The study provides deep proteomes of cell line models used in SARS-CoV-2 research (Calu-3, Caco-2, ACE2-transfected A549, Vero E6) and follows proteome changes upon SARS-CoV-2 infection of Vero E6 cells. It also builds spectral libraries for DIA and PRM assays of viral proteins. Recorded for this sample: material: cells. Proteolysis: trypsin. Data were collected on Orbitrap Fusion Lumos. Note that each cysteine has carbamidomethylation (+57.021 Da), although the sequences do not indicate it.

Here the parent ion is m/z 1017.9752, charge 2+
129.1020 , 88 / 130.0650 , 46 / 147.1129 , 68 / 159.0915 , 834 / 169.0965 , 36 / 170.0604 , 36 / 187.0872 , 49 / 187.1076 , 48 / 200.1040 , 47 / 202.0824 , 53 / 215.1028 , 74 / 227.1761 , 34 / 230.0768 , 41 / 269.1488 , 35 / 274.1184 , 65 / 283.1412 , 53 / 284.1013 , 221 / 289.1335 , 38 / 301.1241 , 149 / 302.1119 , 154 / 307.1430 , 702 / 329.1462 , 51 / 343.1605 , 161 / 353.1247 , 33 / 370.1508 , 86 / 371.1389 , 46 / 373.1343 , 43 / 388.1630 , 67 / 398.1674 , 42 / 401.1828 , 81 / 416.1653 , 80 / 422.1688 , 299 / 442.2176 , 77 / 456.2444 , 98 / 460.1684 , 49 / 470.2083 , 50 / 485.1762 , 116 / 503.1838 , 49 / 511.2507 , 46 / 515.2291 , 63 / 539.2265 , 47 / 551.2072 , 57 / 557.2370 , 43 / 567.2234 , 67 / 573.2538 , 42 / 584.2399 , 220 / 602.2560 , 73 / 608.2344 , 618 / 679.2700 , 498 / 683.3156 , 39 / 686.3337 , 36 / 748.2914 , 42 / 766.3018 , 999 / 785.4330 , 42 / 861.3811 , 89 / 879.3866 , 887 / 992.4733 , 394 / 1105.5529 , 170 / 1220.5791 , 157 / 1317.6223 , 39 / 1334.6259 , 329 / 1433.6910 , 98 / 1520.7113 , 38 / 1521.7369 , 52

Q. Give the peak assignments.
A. y1 = 147.1129; y2 = 307.1430; y3 = 422.1688; y4 = 551.2072; y5 = 608.2344; y6 = 679.2700; y7 = 766.3018; y8 = 879.3866; y9 = 992.4733; y10 = 1105.5529; y11 = 1220.5791; y12 = 1334.6259; y13 = 1433.6910; y14 = 1520.7113; b2 = 215.1028; b3 = 401.1828; b4 = 515.2291; b5 = 602.2560; y1-H2O = 129.1020; y2-H2O = 289.1335; y7-H2O = 748.2914; y8-H2O = 861.3811; b5-H2O = 584.2399; b6-H2O = 683.3156; a2 = 187.1076; internal NS = 202.0824; internal LI = 227.1761; internal ND = 230.0768; internal DW-CO = 274.1184; internal DW = 302.1119; internal VND = 329.1462; internal NDL = 343.1605; internal WNS-H2O = 370.1508; internal AGED = 373.1343; internal WNS = 388.1630; internal NDLI = 456.2444; internal DWNS = 503.1838; Imm-W = 159.0915

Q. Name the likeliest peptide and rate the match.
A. VDWNSVNDLILSAGEDCK - 99%